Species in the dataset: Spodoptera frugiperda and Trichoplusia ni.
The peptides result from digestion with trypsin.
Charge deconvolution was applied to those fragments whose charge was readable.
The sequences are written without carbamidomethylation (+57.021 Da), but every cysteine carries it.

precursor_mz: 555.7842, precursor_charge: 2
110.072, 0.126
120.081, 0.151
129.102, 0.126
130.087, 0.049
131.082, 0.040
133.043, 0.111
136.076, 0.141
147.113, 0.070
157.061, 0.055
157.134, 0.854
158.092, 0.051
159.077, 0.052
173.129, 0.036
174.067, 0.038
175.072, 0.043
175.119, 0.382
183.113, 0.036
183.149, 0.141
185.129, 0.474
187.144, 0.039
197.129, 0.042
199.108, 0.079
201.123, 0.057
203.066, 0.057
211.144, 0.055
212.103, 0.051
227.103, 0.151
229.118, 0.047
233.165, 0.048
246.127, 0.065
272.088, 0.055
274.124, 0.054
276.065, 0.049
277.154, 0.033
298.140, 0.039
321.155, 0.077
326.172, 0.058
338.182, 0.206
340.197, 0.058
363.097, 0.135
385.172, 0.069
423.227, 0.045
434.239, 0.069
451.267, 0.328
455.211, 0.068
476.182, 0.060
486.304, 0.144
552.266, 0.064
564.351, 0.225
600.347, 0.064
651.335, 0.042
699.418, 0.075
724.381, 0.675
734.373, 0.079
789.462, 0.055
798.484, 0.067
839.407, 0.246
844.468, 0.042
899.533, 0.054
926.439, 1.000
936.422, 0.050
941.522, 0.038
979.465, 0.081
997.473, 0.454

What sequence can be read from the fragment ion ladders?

In neutral form, the 2+ precursor at m/z 555.7842 has a mass of 1109.554 Da.

y ions: C-terminus first, starting mass water plus a proton (19.018):
y1 175.119: +156.101 = R
y2 338.182: +163.063 = Y
y3 451.267: +113.085 = L/I
y4 564.351: +113.084 = L/I
y5 724.381: +160.030 = C(+57.02)
y6 839.407: +115.026 = D
y7 926.439: +87.032 = S
y8 997.473: +71.034 = A
From the last y ion to the intact peptide (MH+): 113.09 = L/I

The match is the peptide LASDCILYR. Its calculated mass is 1109.554 Da. The mass differences alone cannot distinguish L from I.

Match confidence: 99%
Annotation:
131.082 → AS-CO internal
133.043 → Imm-C(cam)
136.076 → Imm-Y
157.134 → a_2
158.092 → y_1-NH3
159.077 → AS internal
175.072 → SD-CO internal
175.119 → y_1
185.129 → b_2
203.066 → SD internal
246.127 → CI-CO internal
274.124 → CI internal
276.065 → DC internal
277.154 → LY internal
321.155 → y_2-NH3
338.182 → y_2
363.097 → SDC internal
434.239 → y_3-NH3
451.267 → y_3
455.211 → y_7-NH3 2+
476.182 → SDCI internal
564.351 → y_4
724.381 → y_5
839.407 → y_6
926.439 → y_7
979.465 → y_8-H2O
997.473 → y_8